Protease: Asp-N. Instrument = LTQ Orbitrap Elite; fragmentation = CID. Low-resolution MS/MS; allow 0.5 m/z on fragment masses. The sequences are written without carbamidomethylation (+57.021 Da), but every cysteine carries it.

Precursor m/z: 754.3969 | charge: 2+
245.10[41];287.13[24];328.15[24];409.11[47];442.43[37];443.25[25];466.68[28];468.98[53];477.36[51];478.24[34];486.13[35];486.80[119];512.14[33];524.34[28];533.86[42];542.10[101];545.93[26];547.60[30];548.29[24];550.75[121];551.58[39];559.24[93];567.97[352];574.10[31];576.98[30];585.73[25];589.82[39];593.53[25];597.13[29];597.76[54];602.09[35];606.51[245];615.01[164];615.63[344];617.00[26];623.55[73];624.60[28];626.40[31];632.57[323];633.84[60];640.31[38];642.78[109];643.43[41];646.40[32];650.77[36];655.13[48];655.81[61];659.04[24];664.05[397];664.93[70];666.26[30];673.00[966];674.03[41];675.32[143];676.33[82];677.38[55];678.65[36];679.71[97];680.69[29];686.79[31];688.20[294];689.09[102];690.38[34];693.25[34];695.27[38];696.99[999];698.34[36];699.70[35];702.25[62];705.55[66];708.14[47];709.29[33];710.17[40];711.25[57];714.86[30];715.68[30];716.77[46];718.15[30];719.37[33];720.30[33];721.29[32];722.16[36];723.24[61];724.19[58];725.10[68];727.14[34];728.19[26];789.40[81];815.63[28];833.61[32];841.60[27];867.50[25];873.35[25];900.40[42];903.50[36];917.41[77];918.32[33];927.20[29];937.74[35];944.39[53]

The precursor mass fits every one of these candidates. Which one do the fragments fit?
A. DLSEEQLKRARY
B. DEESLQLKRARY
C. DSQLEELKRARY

B
Matched b and y ions: 11 for A, 13 for B and 9 for C.

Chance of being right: 99%
Fragment assignments:
245.10	b2
567.97	y9^2+
632.57	y10^2+
664.05	b11^2+
675.32	y5-18
676.33	y5-18 isotope
696.99	y11^2+
702.25	b6
789.40	y6-17